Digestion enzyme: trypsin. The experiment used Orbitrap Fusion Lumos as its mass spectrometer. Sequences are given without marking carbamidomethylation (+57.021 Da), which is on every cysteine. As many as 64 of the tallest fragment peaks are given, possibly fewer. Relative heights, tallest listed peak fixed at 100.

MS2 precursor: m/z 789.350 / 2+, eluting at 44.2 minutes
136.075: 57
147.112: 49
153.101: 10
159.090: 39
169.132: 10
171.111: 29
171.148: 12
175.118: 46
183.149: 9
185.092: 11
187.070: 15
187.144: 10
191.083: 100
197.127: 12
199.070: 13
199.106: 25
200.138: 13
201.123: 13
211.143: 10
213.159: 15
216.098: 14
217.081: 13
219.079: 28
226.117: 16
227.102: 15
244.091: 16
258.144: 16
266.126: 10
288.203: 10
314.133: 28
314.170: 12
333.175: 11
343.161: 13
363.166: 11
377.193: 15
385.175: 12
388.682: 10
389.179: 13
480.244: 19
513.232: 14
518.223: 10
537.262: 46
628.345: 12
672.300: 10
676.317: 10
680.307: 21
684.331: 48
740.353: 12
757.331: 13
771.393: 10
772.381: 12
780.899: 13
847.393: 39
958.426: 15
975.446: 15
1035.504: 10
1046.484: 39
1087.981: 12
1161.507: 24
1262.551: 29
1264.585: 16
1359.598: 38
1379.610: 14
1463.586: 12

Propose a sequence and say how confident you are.
M[+15.9949]APTN[+0.9840]AQYFGFGEK - secure

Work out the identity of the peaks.
147.112 -> y1, 333.175 -> y3, 480.244 -> y4, 537.262 -> y5, 684.331 -> y6, 847.393 -> y7, 975.446 -> y8, 1046.484 -> y9, 1161.507 -> y10, 1262.551 -> y11, 1359.598 -> y12, 680.307 -> y12 2+, 219.079 -> b2, 258.144 -> y2-H2O, 958.426 -> y8-NH3, 191.083 -> a2, 171.111 -> internal PT-CO, 187.070 -> internal N[+0.9840]A, 199.070 -> internal TN[+0.9840]-H2O, 199.106 -> internal PT, 217.081 -> internal TN[+0.9840], 314.133 -> internal PTN[+0.9840], 363.166 -> internal AQY, 136.075 -> immonium Y

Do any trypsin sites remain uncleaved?
No site was missed.

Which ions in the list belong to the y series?
y1, y3, y4, y5, y6, y7, y8, y9, y10, y11 and y12.

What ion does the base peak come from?
m/z 191.083 is assigned as a2, that is, the first 2 residues (MA), charge 1+, minus CO.